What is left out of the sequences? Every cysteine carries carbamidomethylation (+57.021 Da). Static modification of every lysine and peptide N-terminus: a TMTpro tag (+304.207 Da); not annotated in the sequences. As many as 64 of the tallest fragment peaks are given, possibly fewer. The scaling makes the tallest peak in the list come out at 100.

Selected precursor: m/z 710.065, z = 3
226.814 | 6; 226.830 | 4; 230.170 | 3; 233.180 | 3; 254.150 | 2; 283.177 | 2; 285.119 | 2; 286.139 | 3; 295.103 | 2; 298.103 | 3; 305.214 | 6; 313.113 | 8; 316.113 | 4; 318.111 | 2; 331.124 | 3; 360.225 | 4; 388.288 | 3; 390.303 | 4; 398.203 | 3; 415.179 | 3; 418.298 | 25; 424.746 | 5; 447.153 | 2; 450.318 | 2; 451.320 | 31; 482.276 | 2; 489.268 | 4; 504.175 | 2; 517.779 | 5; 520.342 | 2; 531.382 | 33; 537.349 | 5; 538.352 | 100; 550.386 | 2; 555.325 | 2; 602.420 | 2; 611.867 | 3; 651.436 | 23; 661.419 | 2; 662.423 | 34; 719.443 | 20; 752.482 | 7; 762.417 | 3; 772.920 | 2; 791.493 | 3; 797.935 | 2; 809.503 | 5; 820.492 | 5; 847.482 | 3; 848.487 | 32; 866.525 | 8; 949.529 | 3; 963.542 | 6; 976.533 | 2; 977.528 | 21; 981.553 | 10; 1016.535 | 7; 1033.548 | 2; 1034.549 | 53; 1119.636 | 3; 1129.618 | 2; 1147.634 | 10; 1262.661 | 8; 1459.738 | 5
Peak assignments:
286.14  int GID
298.10  int GEE-H2O
305.21  intact tag
316.11  int GEE
318.11  int MGE
331.12  int DGGT
390.30  a1
415.18  int EGID
418.30  b1
447.15  int MGEE
451.32  y1
482.28  y7-H2O++
520.34  y2-H2O
531.38  b2
538.35  y2
651.44  y3
662.42  b3
719.44  b4
752.48  y4
791.49  y5-H2O
809.50  y5
820.49  a5
848.49  b5
866.53  y6
949.53  a6
963.54  y7-H2O
977.53  b6
981.55  y7
1016.54  b7-H2O
1034.55  b7
1119.64  a8
1129.62  b8-H2O
1147.63  b8
1262.66  b9
1459.74  b12-H2O
Assignment: IIMGEEGIDGGTISK
ID confidence: 0.99
Modifications: only the fixed ones
Molecular formula: C80[13C]14H160N18[15N]4O30S
Calculated mass: 2127.1743 Da
Matched intensity: 85%
Cleavages seen: 14 of 14
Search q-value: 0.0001
Source protein: ABC transporter, ATP-binding protein (Bd1414, Q6MN48)
Residues: 46-60
Protein's organism: Bdellovibrio bacteriovorus
Stretches of unproven order: none

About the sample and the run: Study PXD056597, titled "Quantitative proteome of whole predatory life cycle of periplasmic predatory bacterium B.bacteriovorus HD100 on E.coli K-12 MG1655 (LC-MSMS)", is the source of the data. The sample under study is from Bdellovibrio bacteriovorus HD100. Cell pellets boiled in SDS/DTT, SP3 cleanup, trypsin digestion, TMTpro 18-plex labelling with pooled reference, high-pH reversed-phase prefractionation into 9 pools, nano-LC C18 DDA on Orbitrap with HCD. Experimental condition: strain: HD100 and K-12 MG1655; material: cell pellet; genotype: wild type; medium: Ca/HEPES buffer. Protein digestion was performed with trypsin. Instrument for these spectra: Orbitrap Fusion Lumos.